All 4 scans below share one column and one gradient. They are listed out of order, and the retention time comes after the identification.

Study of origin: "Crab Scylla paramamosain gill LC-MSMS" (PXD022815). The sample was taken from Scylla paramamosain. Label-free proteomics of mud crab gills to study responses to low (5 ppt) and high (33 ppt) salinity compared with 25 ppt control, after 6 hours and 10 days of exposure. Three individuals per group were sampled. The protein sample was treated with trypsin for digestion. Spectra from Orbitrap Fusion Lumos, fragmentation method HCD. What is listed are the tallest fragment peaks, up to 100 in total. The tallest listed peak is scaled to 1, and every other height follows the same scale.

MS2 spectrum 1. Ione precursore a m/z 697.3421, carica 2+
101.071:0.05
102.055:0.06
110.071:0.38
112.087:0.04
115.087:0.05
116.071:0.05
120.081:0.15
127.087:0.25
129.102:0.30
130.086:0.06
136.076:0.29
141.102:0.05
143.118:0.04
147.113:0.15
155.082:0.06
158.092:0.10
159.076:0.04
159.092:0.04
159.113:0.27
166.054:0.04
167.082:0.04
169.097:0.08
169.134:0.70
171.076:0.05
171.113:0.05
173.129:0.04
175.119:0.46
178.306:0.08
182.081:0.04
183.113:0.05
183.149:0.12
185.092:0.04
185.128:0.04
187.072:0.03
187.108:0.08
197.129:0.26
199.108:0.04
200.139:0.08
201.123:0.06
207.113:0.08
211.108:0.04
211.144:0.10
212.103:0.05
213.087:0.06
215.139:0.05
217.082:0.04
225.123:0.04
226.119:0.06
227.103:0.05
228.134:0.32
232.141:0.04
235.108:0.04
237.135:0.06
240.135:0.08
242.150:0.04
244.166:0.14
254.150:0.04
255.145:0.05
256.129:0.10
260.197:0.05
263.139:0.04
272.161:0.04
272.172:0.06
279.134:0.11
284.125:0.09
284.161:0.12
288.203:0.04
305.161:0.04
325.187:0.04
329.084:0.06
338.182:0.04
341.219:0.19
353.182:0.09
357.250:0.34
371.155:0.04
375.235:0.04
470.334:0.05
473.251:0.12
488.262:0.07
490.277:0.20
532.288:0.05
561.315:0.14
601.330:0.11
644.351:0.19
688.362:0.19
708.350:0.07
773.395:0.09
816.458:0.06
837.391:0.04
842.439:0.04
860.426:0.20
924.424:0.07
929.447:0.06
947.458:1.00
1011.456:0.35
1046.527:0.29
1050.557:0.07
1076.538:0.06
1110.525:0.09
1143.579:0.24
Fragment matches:
mz,ion
175.119,y1
490.277,y4
561.315,y5
708.350,y6
837.391,y7
924.424,y8
1011.456,y9
1110.525,y10
187.108,b2
284.161,b3
158.092,y1-NH3
305.161,y2-NH3
473.251,y4-NH3
644.351,y6-CH4SO
773.395,y7-CH4SO
860.426,y8-CH4SO
947.458,y9-CH4SO
1046.527,y10-CH4SO
1143.579,y11-CH4SO
169.097,b2-H2O
159.113,a2
240.135,internal APA
102.055,Imm-E
112.087,Imm-R-NH3
120.081,Imm-F
Peptide: SVPVSSEM(ox)APAFR
Match probability: 0.99
RT (min): 24.3

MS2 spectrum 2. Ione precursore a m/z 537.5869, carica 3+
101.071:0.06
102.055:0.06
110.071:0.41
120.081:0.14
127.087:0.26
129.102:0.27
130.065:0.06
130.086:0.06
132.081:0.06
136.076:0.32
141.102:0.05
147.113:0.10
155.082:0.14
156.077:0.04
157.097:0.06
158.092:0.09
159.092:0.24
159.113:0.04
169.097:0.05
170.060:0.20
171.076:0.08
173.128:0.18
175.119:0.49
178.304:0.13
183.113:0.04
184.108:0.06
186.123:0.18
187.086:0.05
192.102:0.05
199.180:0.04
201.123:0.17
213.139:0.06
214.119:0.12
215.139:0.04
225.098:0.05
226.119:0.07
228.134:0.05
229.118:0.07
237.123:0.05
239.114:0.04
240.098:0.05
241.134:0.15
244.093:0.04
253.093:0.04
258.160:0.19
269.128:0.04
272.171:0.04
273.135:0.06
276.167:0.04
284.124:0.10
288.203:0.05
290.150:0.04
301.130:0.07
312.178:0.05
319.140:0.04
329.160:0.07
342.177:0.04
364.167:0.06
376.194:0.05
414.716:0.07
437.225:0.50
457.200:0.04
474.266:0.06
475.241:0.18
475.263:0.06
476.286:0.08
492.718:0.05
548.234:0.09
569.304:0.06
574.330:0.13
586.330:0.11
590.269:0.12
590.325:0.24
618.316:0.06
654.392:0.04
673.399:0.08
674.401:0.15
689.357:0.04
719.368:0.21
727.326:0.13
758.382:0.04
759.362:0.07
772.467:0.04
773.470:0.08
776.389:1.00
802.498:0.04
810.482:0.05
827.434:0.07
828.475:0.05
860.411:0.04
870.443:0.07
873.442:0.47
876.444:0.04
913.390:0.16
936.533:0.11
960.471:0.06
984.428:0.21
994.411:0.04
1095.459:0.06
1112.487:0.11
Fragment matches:
mz,ion
175.119,y1
312.178,y2
475.241,y3
590.269,y4
727.326,y5
364.167,y5++
913.390,y7
457.200,y7++
984.428,y8
492.718,y8++
1112.487,y9
158.092,y1-NH3
1095.459,y9-NH3
548.234,y9-NH3++
258.160,a2
342.177,internal NVQ
101.071,Imm-Q
102.055,Imm-E
110.071,Imm-H
136.076,Imm-Y
159.092,Imm-W
Peptide: WVNVQAGEHDYHR
Match probability: 0.99
RT (min): 16.1

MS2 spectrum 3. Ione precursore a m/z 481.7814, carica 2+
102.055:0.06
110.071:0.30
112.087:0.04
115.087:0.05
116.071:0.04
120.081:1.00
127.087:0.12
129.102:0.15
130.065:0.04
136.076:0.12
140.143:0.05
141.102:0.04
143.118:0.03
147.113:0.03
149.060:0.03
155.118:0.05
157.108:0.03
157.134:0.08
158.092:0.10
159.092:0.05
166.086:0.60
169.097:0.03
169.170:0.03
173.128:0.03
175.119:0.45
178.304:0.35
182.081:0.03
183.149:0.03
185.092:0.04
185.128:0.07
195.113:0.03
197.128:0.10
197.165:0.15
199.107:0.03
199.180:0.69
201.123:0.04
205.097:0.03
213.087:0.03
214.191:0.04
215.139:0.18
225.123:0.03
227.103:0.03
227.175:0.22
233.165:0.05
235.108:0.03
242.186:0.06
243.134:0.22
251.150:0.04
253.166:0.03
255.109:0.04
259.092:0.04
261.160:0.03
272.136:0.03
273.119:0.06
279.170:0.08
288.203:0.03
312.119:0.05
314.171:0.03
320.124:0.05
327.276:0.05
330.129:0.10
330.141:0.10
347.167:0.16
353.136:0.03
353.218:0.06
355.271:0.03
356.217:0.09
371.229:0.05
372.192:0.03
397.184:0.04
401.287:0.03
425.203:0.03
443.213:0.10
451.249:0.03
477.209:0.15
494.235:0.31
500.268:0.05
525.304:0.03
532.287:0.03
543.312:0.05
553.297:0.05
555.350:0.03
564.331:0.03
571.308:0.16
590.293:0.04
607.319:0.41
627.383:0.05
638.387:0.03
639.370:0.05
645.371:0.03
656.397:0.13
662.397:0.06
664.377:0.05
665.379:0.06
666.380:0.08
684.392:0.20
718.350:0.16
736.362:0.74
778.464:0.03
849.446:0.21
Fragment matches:
mz,ion
166.086,y1
279.170,y2
242.186,b2
371.229,b3
500.268,b4
571.308,b5
684.392,b6
261.160,y2-H2O
353.218,b3-H2O
553.297,b5-H2O
666.380,b6-H2O
214.191,a2
543.312,a5
656.397,a6
312.119,internal EEA-H2O
314.171,internal EAL
330.129,internal EEA
443.213,internal LEEA
102.055,Imm-E
120.081,Imm-F
Peptide: KLEEALLF
Match probability: 0.99
RT (min): 44.1

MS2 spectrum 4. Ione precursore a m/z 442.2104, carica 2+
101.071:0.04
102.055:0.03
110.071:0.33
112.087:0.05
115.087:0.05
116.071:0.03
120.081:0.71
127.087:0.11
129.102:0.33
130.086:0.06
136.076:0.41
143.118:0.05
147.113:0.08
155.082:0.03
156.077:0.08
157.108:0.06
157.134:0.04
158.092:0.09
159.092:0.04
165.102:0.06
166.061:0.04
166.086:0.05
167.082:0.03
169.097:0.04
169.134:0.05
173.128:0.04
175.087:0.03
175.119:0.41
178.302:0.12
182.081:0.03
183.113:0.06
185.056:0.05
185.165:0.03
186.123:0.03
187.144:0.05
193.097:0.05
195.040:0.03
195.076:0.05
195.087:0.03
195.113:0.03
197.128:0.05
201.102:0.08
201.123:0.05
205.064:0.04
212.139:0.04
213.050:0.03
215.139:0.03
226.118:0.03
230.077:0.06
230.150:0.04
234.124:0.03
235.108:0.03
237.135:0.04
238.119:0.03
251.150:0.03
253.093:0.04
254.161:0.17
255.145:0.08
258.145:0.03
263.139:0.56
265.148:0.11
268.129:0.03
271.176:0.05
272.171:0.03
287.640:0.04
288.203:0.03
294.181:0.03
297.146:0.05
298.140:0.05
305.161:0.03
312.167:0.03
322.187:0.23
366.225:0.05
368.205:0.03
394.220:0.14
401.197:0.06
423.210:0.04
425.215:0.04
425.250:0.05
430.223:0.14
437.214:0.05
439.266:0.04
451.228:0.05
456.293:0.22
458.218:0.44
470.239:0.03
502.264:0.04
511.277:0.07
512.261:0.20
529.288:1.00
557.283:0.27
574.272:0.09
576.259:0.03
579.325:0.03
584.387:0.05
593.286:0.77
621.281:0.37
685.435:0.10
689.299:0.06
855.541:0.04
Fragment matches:
mz,ion
166.086,y1
263.139,y2
254.161,b2
401.197,b3
458.218,b4
621.281,b5
237.135,b2-NH3
394.220,b4-CH4SO
557.283,b5-CH4SO
430.223,a4
593.286,a5
112.087,Imm-R-NH3
120.081,Imm-F
136.076,Imm-Y
Peptide: RPM(ox)GYPF
Match probability: 0.98
RT (min): 21.1